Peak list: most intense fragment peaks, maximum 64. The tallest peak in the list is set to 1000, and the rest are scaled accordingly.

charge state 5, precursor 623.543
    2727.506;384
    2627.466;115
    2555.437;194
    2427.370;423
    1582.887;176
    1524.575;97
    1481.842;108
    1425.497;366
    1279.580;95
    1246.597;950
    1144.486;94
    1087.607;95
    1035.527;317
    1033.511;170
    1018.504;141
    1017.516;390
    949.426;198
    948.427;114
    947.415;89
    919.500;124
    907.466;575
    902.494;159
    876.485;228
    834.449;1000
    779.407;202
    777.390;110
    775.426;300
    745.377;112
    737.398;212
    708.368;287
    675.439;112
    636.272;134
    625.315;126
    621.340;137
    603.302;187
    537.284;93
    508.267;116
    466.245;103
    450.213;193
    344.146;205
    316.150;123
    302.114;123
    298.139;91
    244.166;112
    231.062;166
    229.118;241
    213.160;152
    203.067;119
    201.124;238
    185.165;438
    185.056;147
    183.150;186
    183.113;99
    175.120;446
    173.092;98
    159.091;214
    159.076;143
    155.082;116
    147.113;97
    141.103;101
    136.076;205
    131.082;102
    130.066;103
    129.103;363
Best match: IDSATAQPRPPVKPAARPDTPIPLSYAQR
Certainty: good
Formula: C138H225N41O41; Monoisotopic mass: 3112.6782 Da; Share of listed intensity explained: 29%; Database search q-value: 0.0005; Protein match: Tyrocidine synthase 3 (tycC3, A0ABY3YY77)
Peaks accounted for:
  136.08 imm. Y
  175.12 y1
  201.12 a2
  229.12 b2
  298.14 b3-18
  316.15 b3
  537.28 y4
  737.40 y6
  834.45 y7
  1087.61 y20^2
  1582.89 b16-18
  2427.37 y22
  2555.44 y23
  2727.51 y25

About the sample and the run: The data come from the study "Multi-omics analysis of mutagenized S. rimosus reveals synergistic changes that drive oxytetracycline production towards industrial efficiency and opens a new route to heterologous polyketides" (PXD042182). Origin (species): Streptomyces rimosus subsp. rimosus. Conditions of this sample: material: cells. The digest was prepared with trypsin. Acquired on Q Exactive HF. Note that fragments of known charge are reported as if singly charged.